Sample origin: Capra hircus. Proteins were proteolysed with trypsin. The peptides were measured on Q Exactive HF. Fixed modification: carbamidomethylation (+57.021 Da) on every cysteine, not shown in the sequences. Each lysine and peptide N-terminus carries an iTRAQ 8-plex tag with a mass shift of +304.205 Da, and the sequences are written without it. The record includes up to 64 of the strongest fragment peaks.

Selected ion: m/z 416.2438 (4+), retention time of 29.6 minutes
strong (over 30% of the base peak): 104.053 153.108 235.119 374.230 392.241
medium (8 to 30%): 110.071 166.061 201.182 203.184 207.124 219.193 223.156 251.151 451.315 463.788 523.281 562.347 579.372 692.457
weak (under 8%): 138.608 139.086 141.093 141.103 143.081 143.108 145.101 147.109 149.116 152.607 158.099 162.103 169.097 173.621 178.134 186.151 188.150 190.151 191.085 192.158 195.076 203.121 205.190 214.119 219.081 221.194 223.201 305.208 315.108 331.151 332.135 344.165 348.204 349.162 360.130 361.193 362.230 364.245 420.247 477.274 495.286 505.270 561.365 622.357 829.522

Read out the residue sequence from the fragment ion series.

Precursor m/z = 416.2438, charge = 4+, neutral mass = 1660.946 Da.

Reading from the C-terminal end, the y series starts at water plus a proton (19.018):
y1 451.315: +432.297 = K(+304.21)
y2 579.372: +128.057 = Q
y3 692.457: +113.085 = L/I
y4 829.522: +137.065 = H
Subtract the last y ion from the whole peptide (MH+): 832.43 = a gap, not read here

b series, reading in from the N-terminus, initial value a proton (1.007):
b1 392.241: +391.234 = S with the terminal +304.21
b2 523.281: +131.040 = M
b3 622.357: +99.076 = V

Given the precursor mass, the b ion at 622.357 and the y ion at 829.522 break bonds that are 211.08 apart: a gap (could be N + P, in either order)

Partial sequence: SMV[gap 211.08]HLQK. I and L are not distinguished.

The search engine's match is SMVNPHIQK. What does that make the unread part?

- NP: calculated 211.096, observed 211.08
Calculated mass 1660.954 Da; observed 1660.946 Da.

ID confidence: almost certain, 99%
Fragment assignments: 451.315 is y1, 579.372 is y2, 692.457 is y3, 829.522 is y4, 463.788 is y5++, 392.241 is b1, 523.281 is b2, 622.357 is b3, 561.365 is y2-H2O, 562.347 is y2-NH3, 505.270 is b2-H2O, 364.245 is a1, 495.286 is a2, 348.204 is int. PHI, 349.162 is int. NPH, 104.053 is imm M, 110.071 is imm H, 305.208 is tag ion